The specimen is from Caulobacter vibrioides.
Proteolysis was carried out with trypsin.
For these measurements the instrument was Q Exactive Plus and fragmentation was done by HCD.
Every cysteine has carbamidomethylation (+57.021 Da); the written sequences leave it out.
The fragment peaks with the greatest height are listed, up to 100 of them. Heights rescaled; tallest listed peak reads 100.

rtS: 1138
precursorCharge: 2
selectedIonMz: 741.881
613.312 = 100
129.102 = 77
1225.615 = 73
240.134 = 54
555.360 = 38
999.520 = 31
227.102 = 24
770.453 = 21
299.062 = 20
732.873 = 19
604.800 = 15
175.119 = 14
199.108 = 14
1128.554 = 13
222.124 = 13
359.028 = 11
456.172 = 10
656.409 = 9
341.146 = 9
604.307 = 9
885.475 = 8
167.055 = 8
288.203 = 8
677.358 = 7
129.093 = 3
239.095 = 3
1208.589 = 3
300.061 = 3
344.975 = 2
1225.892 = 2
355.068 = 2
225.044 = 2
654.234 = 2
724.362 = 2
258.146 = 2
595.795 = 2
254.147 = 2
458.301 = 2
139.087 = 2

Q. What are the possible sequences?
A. EKPENDNTPGILR (confident)

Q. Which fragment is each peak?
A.
175.119: y1
288.203: y2
555.360: y5
656.409: y6
770.453: y7
885.475: y8
999.520: y9
1128.554: y10
1225.615: y11
613.312: y11++
677.358: y12++
258.146: b2
1208.589: y11-NH3
604.307: y11-H2O++
604.800: y11-NH3++
240.134: b2-H2O
732.873: p-H2O++
199.108: internal TP
227.102: internal PE
341.146: internal PEN
456.172: internal PEND

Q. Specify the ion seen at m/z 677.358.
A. mz=677.358; ion=y12++; description=the last 12 residues (KPENDNTPGILR), charge 2+

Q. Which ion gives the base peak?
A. Assignment for m/z 613.312: y11++, i.e. the last 11 residues (PENDNTPGILR), charge 2+.